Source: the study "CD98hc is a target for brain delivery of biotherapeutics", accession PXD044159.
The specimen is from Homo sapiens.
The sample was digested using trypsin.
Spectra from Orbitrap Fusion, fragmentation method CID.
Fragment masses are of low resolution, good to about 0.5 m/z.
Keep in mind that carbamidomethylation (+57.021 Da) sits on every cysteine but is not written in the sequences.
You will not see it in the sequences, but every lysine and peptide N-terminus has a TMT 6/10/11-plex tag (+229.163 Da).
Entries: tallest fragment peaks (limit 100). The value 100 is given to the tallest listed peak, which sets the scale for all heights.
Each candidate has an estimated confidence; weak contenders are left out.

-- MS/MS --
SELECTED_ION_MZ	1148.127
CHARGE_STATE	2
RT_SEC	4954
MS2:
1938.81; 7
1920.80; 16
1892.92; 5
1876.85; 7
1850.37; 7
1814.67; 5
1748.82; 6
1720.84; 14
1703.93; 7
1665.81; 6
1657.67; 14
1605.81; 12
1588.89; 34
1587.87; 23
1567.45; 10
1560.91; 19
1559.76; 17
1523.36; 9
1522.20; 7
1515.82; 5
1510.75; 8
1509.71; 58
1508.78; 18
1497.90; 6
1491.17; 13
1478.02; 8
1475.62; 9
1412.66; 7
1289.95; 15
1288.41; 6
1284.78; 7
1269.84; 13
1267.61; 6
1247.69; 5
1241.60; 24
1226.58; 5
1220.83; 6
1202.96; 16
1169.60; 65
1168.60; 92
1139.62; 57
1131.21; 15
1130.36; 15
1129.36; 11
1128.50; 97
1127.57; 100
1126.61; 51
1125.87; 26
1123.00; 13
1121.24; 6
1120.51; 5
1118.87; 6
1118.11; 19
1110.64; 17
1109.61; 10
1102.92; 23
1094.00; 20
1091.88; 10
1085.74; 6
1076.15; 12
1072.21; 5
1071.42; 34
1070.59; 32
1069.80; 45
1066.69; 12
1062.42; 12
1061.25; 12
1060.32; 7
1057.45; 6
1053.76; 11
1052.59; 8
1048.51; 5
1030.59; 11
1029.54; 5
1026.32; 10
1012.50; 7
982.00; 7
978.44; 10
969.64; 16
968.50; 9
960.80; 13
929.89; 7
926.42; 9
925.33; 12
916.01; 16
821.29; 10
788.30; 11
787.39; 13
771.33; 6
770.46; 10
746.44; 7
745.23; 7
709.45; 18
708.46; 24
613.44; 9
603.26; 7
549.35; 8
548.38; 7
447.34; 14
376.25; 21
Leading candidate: SQSVRPGADVTFICTAK - 0.99
Chemical formula: C94[13C]8H169N25[15N]2O30S
Calculated monoisotopic mass: 2294.2458 Da
Bonds covered: 9 of 16
Protein: Basement membrane-specific heparan sulfate proteoglycan core protein (HSPG2, P98160)
Peak annotations: 376.25: y1, 447.34: y2, 548.38: y3, 603.26: a4, 613.44: b4-H2O, 708.46: y4, 770.46: b5-NH3, 771.33: b5-NH3 isotope, 787.39: b5, 968.50: y6, 1012.50: b8, 1052.59: y7-NH3, 1109.61: b9-H2O, 1110.64: b9-NH3, 1127.57: b9, 1168.60: y8, 1169.60: y8 isotope, 1226.58: b10, 1508.78: y12, 1587.87: b13